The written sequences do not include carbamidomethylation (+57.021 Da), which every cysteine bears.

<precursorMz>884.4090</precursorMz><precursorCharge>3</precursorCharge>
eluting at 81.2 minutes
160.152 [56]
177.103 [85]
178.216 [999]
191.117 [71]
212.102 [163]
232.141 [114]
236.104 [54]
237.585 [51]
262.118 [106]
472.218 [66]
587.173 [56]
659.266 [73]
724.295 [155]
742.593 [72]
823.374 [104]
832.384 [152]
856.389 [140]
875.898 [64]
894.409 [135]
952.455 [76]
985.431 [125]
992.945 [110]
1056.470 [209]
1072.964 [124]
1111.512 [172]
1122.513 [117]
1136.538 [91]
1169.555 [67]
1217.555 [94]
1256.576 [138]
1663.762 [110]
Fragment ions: y2 +GR (232.141), y8 (856.389), y9 +E (985.431), y10 +A (1056.470), y11 +L (1169.555), y12 +S (1256.576), y19^2 (1111.512), y5-NH3 (472.218), a2 (191.117), PYADYN internal (724.295)
Sequences that fit:
* AFPNPYADYNK[+114.0429]SLAEGYFDAAGR (good)
Formula: C120H167N31O38
Precursor error: -1.4 ppm
Explained intensity: 30%
Bonds covered: 7 of 22
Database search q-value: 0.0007
Protein's organism: Homo sapiens

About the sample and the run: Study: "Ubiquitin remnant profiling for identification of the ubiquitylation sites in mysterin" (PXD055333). Biological source: Homo sapiens. Sample details: strain: HEK293T; material: cells; genotype: mysterin RING finger mutant (H4014N) overexpression; extract: K-ε-GG ubiquitin remnant peptide enrichment. The digestion used trypsin. Acquisition details: instrument Orbitrap Fusion Lumos, fragmentation HCD.